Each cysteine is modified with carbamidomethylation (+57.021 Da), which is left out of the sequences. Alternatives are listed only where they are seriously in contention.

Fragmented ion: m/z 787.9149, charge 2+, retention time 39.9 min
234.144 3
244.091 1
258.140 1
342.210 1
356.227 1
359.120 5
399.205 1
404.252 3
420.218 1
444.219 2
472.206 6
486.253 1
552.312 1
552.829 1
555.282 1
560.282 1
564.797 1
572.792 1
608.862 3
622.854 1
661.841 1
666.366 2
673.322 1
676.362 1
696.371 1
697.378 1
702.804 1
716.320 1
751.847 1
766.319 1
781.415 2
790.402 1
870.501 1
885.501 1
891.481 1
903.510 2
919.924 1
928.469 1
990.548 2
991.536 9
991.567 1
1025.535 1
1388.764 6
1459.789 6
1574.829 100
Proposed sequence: DAGDILSKELEAVSK, low, 50%; DAGDLLSKELEAVSK, low, 50%
Mass alone cannot separate the I and L versions.
What each peak is, assuming the first: y2 (234.144), b3 (244.091), b4 (359.120), y4 (404.252), b5 (472.206), y10^2+ (552.312), y11^2+ (608.862), y12^2+ (666.366), y8-H2O (885.501), y8 (903.510), y9 (990.548), b10-NH3 (1025.535), y13 (1388.764), y14 (1459.789), p (1574.829)

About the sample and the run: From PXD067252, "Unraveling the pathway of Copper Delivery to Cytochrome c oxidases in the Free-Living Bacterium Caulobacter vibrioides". Organism(s): Caulobacter vibrioides NA1000. Recorded for this sample: strain: NA1000; material: whole cells. The protein sample was treated with trypsin for digestion. The mass spectrometer was timsTOF Pro.